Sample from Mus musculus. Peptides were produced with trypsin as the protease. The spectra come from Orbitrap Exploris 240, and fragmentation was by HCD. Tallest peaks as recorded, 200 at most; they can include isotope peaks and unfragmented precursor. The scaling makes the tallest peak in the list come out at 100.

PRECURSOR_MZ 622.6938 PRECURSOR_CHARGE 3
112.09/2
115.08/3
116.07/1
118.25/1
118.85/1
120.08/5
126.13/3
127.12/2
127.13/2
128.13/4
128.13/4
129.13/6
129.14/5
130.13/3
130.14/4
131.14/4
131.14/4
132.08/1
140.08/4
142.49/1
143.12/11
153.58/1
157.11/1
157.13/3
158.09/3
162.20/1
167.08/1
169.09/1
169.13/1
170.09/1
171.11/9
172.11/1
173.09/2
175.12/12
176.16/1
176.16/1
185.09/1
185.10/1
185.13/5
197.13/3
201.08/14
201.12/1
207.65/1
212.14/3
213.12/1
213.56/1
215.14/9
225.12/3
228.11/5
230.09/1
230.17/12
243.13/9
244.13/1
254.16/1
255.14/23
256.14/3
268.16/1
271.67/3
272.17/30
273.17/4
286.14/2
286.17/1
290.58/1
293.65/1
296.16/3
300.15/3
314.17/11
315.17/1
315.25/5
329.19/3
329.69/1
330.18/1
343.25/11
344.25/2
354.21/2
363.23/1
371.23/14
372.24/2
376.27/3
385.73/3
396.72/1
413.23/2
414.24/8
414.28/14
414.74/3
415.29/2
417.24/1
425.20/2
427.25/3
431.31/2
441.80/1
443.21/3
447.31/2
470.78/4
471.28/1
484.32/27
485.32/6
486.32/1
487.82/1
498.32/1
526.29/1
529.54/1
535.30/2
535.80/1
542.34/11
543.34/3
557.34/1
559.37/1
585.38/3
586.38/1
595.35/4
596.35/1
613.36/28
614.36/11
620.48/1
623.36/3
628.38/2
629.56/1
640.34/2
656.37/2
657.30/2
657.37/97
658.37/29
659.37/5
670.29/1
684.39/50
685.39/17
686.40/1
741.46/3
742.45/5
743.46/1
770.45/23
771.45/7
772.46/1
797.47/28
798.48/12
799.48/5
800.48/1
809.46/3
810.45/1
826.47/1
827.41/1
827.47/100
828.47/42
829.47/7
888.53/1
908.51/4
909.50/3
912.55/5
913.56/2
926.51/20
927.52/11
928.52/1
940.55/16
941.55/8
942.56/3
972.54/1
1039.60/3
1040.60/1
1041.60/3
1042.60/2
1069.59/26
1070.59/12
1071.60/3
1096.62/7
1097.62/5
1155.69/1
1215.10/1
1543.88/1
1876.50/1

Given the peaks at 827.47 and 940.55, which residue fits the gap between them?
The interval measures 113.08 and matches leucine or isoleucine (L/I), residue mass 113.08.

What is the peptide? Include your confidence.
[+229.1629]-IAQDLGLELAELVPR
Match confidence: near certain

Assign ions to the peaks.
175.12 y1, 272.17 y2, 371.23 y3, 484.32 y4, 613.36 y5, 684.39 y6, 797.47 y7, 926.51 y8, 1039.60 y9, 1096.62 y10, 343.25 b1, 414.28 b2, 542.34 b3, 657.37 b4, 770.45 b5, 827.47 b6, 940.55 b7, 1069.59 b8, 157.11 y1-18, 158.09 y1-17, 254.16 y2-18, 255.14 y2-17, 354.21 y3-17, 595.35 y5-18, 908.51 y8-18, 640.34 b4-17, 809.46 b6-18, 810.45 b6-17, 315.25 a1, 742.45 a5, 799.48 a6, 912.55 a7, 1041.60 a8, 143.12 LG-28 internal, 157.13 LA-28 internal, 169.13 VP-28 internal, 171.11 LG internal, 173.09 AE-28 internal, 185.13 LA internal, 197.13 VP internal, 201.08 AE internal, 215.14 LE-28 internal, 225.12 LE-18 internal, 243.13 LE internal, 286.14 DLG internal, 296.16 ELA-18 internal, 300.15 GLE internal, 314.17 ELA internal, 413.23 LGLE internal, 427.25 LELA internal, 443.21 ELAE internal, 112.09 Imm-R-17, 230.17 cleaved tag, 126.13 tag reporter, 127.12 tag reporter, 127.13 tag reporter, 128.13 tag reporter, 128.13 tag reporter, 129.13 tag reporter, 129.14 tag reporter, 130.13 tag reporter, 130.14 tag reporter, 131.14 tag reporter, 131.14 tag reporter, 172.11 LG internal iso1, 244.13 LE internal iso1, 256.14 y2-17 iso1, 273.17 y2 iso1, 315.17 ELA internal iso1, 344.25 b1 iso1, 372.24 y3 iso1, 415.29 b2 iso1, 485.32 y4 iso1, 486.32 y4 iso2, 543.34 b3 iso1, 596.35 y5-18 iso1, 614.36 y5 iso1, 658.37 b4 iso1, 659.37 b4 iso2, 685.39 y6 iso1, 686.40 y6 iso2, 743.46 a5 iso1, 771.45 b5 iso1, 772.46 b5 iso2, 798.48 y7 iso1, 800.48 a6 iso1, 828.47 b6 iso1, 829.47 b6 iso2, 909.50 y8-18 iso1, 913.56 a7 iso1, 927.52 y8 iso1, 928.52 y8 iso2, 941.55 b7 iso1, 942.56 b7 iso2, 1040.60 y9 iso1, 1042.60 a8 iso1, 1070.59 b8 iso1, 1071.60 b8 iso2, 1097.62 y10 iso1